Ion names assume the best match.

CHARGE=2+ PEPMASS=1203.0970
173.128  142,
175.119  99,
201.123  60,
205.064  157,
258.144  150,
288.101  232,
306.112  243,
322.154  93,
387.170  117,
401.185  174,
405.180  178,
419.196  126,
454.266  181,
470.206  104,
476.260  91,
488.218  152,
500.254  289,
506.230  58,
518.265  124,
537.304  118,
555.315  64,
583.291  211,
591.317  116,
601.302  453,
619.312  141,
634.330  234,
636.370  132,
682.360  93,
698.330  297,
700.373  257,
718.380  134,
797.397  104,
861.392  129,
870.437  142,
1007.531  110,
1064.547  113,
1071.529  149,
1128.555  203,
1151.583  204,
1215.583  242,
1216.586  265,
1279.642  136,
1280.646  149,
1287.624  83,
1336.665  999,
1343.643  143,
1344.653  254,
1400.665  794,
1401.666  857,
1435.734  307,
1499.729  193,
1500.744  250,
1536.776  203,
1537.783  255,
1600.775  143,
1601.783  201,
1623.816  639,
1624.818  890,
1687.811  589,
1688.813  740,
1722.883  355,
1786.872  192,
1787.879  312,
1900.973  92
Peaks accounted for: 175.12 = y(1) | 322.15 = y(2) | 698.33 = y(6) | 861.39 = y(7) | 1071.53 = y(9) | 1128.56 = y(10) | 1215.58 = y(11) | 1343.64 = y(13) | 1400.67 = y(14) | 1499.73 = y(15) | 1600.78 = y(16) | 1687.81 = y(17) | 1786.87 = y(18) | 201.12 = b(2) | 258.14 = b(3) | 405.18 = b(4) | 506.23 = b(5) | 619.31 = b(6) | 718.38 = b(7) | 476.26 = y(4)-CH4SO | 634.33 = y(6)-CH4SO | 797.40 = y(7)-CH4SO | 1007.53 = y(9)-CH4SO | 1064.55 = y(10)-CH4SO | 1151.58 = y(11)-CH4SO | 1279.64 = y(13)-CH4SO | 1336.67 = y(14)-CH4SO | 1435.73 = y(15)-CH4SO | 1536.78 = y(16)-CH4SO | 1623.82 = y(17)-CH4SO | 1722.88 = y(18)-CH4SO | 387.17 = b(4)-H2O | 488.22 = b(5)-H2O | 555.32 = b(6)-CH4SO | 601.30 = b(6)-H2O | 700.37 = b(7)-H2O | 173.13 = a(2) | 591.32 = a(6) | 288.10 = internal GM(+15.99)T-H2O | 306.11 = internal GM(+15.99)T | 419.20 = internal GM(+15.99)TL | 1216.59 = y(11) 13C | 1280.65 = y(13)-CH4SO 13C | 1401.67 = y(14) 13C | 1500.74 = y(15) 13C | 1537.78 = y(16)-CH4SO 13C | 1601.78 = y(16) 13C | 1624.82 = y(17)-CH4SO 13C | 1688.81 = y(17) 13C | 1787.88 = y(18) 13C
Suggested sequence: TVGM(+15.99)TLVSTVGGASGPLYGTAFM(+15.99)R
Confidence: 99%
Mods: oxidation on M4 and oxidation on M23
Formula: C104H169N27O34S2
Calculated monoisotopic mass: 2404.1767 Da
Error: +1.2 ppm
Bonds covered: 17 of 23
Protein: phosphoenolpyruvate--glycerone phosphotransferase (dhaL, F4LVR9)
Species: Tepidanaerobacter acetatoxydans
Measured neutral mass: 2404.179 Da

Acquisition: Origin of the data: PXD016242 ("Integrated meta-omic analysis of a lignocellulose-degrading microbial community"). Conditions of this sample: organism: SEM1b microbial consortium (Ruminiclostridium thermocellum, Coprothermobacter proteolyticus, Methanothermobacter thermautotrophicus and others); material: cells from culture; medium: spruce cellulose medium; time: 13 h. Protease used: trypsin. Measured on Q Exactive (HCD).